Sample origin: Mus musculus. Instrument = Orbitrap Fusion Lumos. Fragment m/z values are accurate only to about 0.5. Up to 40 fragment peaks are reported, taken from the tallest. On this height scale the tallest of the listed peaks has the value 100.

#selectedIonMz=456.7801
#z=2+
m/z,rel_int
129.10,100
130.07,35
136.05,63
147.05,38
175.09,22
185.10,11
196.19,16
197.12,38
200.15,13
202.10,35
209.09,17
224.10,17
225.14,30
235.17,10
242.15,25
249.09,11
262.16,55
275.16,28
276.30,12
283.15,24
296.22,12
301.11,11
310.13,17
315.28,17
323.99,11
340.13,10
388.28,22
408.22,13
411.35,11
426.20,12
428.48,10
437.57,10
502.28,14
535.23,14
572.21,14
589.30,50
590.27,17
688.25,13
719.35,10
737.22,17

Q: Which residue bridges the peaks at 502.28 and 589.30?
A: The gap equals 87.02 and corresponds to serine (S), which has a residue mass of 87.03.

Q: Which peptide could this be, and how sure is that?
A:
1. [Ammonia-loss]-QLVSNLKK | secure, 99%

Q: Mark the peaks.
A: y1-H2O at 129.10; y1 at 147.05; a2 at 197.12; b2 at 225.14; y2 at 275.16; a3 at 296.22; y3 at 388.28; y4 at 502.28; y5 at 589.30; y5 isotope at 590.27; y6 at 688.25